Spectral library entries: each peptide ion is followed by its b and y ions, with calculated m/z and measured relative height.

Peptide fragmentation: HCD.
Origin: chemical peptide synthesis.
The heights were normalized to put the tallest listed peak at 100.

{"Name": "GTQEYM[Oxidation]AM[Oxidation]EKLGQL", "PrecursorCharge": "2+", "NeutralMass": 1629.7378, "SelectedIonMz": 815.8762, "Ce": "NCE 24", "mz": [750.329, 905.476, 1052.511, 1215.575, 416.178, 736.842, 1314.570, 558.361, 317.182, 834.439, 1344.617, 260.160, 687.404, 579.241, 1371.592, 726.276, 287.135, 430.266, 1073.391, 1201.486, 608.291, 797.313, 657.789, 686.300, 944.349, 601.247, 159.076, 672.812, 787.365, 526.759, 132.102], "intensity": [100, 81, 79, 77, 68, 60, 54, 53, 49, 44, 42, 39, 39, 35, 35, 33, 28, 26, 21, 19, 18, 18, 16, 16, 16, 11, 9, 7, 5, 4, 2], "assignment": ["b13++", "y8+", "y9+", "y10+", "b4+", "y12++", "b11+", "y5+", "y3+", "y7+", "y11+", "y2+", "y6+", "b5+", "b12+", "b6+", "b3+", "y4+", "b9+", "b10+", "y10++", "b7+", "b11++", "b12++", "b8+", "b10++", "b2+", "y11++", "y13++", "y9++", "y1+"]}

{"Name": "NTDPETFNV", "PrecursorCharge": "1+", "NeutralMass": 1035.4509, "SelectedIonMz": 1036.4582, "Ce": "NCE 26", "mz": [706.341, 805.336, 658.268, 557.220, 919.379, 821.368, 216.098, 331.125, 480.245, 232.129, 428.178], "intensity": [100, 61, 32, 18, 17, 13, 11, 10, 9, 7, 6], "assignment": ["y6+", "b7+", "b6+", "b5+", "b8+", "y7+", "b2+", "b3+", "y4+", "y2+", "b4+"]}

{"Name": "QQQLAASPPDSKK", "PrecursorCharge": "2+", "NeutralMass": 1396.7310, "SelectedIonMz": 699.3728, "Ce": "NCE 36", "mz": [671.372, 900.479, 758.404, 829.441, 257.124, 362.240, 1013.563, 574.320, 385.183, 1141.621, 147.113, 275.208, 477.267], "intensity": [100, 37, 33, 26, 24, 20, 18, 15, 12, 7, 6, 6, 4], "assignment": ["y6+", "y9+", "y7+", "y8+", "b2+", "y3+", "y10+", "y5+", "b3+", "y11+", "y1+", "y2+", "y4+"]}

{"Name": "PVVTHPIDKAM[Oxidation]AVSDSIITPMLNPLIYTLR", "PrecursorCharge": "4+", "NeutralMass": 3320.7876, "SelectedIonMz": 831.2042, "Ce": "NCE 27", "mz": [875.535, 665.881, 889.461, 996.527, 1330.755, 989.578, 946.003, 832.919, 664.687, 552.314, 438.271, 1102.662, 716.405, 534.303, 1110.574, 789.403, 1431.803, 665.398, 175.119, 197.128, 495.293, 1233.702, 389.251, 778.482, 555.615, 296.197, 397.245, 688.374, 631.005, 731.890, 1168.124, 1224.137, 288.203, 593.310, 697.038, 740.718, 744.440, 816.427, 1075.586, 974.035, 1205.635], "intensity": [100, 94, 91, 69, 69, 60, 48, 44, 43, 28, 24, 24, 22, 17, 17, 15, 14, 13, 9, 9, 9, 9, 8, 8, 7, 6, 6, 6, 5, 5, 5, 5, 3, 3, 3, 3, 3, 3, 3, 2, 2], "assignment": ["y7+", "y11++", "b17++", "b19++", "y11+", "y8+", "b18++", "b16++", "b19+++", "y4+", "y7++", "y9+", "y12++", "b5+", "b21++", "b15++", "y12+", "y5+", "y1+", "b2+", "y8++", "y10+", "y3+", "y6+", "b16+++", "b3+", "b4+", "b13++", "b18+++", "b14++", "y21++", "b23++", "y2+", "b17+++", "b20+++", "b21+++", "b7+", "b23+++", "y29+++", "y17++", "b11+"]}

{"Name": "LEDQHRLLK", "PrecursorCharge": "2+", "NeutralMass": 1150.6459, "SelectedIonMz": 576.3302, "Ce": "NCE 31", "mz": [909.526, 455.267, 446.735, 503.277, 519.788, 666.441, 147.113, 243.134, 390.193, 397.753, 529.382, 892.464, 1005.548, 779.379, 794.500, 358.161, 1038.569, 260.197, 373.281, 623.278], "intensity": [100, 87, 80, 80, 73, 73, 53, 47, 47, 47, 47, 47, 47, 33, 33, 27, 27, 20, 13, 13], "assignment": ["y7+", "y7++", "b7++", "b8++", "y8++", "y5+", "y1+", "b2+", "b6++", "y6++", "y4+", "b7+", "b8+", "b6+", "y6+", "b3+", "y8+", "y2+", "y3+", "b5+"]}

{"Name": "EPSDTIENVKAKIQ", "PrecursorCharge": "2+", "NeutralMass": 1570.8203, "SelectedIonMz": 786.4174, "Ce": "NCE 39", "mz": [147.076, 260.160, 388.255, 587.388, 459.293, 929.541, 686.456, 800.499, 227.103, 530.209, 643.293, 1042.625, 465.274, 1345.732, 314.135, 429.162, 772.336, 1143.673, 521.816, 886.379, 1184.579, 1258.700], "intensity": [100, 64, 54, 54, 42, 17, 11, 11, 10, 7, 7, 6, 4, 4, 3, 3, 3, 3, 1, 1, 1, 1], "assignment": ["y1+", "y2+", "y3+", "y5+", "y4+", "y8+", "y6+", "y7+", "b2+", "b5+", "b6+", "y9+", "y8++", "y12+", "b3+", "b4+", "b7+", "y10+", "y9++", "b8+", "b11+", "y11+"]}

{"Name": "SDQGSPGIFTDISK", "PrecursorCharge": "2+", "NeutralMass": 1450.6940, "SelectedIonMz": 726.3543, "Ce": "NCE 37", "mz": [977.530, 710.372, 234.145, 563.304, 203.066, 462.256, 880.477, 347.229, 1121.584, 147.113, 388.146, 331.125, 489.269, 823.456, 1064.562, 475.178], "intensity": [100, 60, 48, 40, 39, 28, 26, 25, 16, 14, 14, 13, 13, 12, 10, 7], "assignment": ["y9+", "y6+", "y2+", "y5+", "b2+", "y4+", "y8+", "y3+", "y11+", "y1+", "b4+", "b3+", "y9++", "y7+", "y10+", "b5+"]}

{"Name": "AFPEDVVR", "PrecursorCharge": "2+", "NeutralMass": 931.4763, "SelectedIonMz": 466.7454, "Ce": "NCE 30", "mz": [357.693, 714.378, 617.325, 488.283, 373.256, 219.113, 175.119, 274.187, 431.227], "intensity": [100, 73, 30, 27, 8, 7, 6, 2, 2], "assignment": ["y6++", "y6+", "y5+", "y4+", "y3+", "b2+", "y1+", "y2+", "y7++"]}

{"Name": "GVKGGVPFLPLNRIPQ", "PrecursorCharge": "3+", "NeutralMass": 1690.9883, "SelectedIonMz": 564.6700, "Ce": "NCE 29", "mz": [419.251, 837.494, 244.129, 298.182, 742.425, 498.303, 627.357, 855.509, 342.214, 740.441, 147.076, 475.793, 371.716, 724.940, 668.398, 357.213, 428.258, 513.314, 950.578], "intensity": [100, 64, 52, 46, 34, 20, 15, 14, 13, 9, 7, 6, 4, 4, 3, 2, 2, 2, 2], "assignment": ["y7++", "y7+", "y2+", "b7++", "b8+", "b6+", "y5+", "b9+", "b4+", "y6+", "y1+", "y8++", "b8++", "b14++", "b13++", "y3+", "b9++", "y4+", "y8+"]}